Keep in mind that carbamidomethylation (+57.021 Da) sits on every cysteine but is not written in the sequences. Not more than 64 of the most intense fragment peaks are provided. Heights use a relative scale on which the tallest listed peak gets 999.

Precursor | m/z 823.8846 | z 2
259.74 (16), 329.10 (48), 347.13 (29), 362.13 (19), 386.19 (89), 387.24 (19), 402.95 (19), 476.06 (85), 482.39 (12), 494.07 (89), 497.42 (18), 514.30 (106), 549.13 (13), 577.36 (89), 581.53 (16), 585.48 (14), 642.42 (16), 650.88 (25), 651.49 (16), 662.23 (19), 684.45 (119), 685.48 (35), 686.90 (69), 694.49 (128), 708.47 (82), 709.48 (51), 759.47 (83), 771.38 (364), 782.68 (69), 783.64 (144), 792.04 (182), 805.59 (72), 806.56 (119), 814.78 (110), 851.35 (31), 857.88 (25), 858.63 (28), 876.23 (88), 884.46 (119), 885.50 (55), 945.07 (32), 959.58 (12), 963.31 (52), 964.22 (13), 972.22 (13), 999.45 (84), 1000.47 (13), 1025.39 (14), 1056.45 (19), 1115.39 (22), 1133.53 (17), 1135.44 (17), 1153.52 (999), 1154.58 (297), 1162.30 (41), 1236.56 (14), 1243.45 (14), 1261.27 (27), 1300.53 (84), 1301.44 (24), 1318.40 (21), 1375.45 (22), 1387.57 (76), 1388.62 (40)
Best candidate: CVSM[+15.9949]PGDISGLQGGPR, confident, 99%
Calculated mass: 1645.7552 Da; Precursor mass error: -0.4 ppm; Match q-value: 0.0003; Protein match: Patatin-like phospholipase domain-containing protein 6 (PNPLA6, Q8IY17); Protein's organism: Homo sapiens; Measured neutral mass: 1645.755 Da; Residues the ladder does not order: C1-V2, P5-G6, G10-L11, P15-R16
Peaks accounted for:
- 386.19: y4
- 514.30: y5
- 684.45: y7
- 771.38: y8
- 884.46: y9
- 999.45: y10
- 1153.52: y12
- 577.36: y12++
- 1300.53: y13
- 650.88: y13++
- 1387.57: y14
- 694.49: y14++
- 347.13: b3
- 494.07: b4
- 876.23: b8
- 963.31: b9
- 1318.40: b13
- 1375.45: b14
- 476.06: b4-H2O
- 1115.39: b11-H2O
- 1243.45: b12-H2O
- 814.78: precursor-H2O++
- 387.24: y4 iso1
- 685.48: y7 iso1
- 885.50: y9 iso1
- 964.22: b9 iso1
- 1000.47: y10 iso1
- 1154.58: y12 iso1
- 1388.62: y14 iso1

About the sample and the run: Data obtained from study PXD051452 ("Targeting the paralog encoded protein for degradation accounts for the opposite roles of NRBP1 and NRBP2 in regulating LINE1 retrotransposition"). The sample analysed here came from Homo sapiens. Proteins were proteolysed with trypsin. Fragment m/z values are accurate only to about 0.5.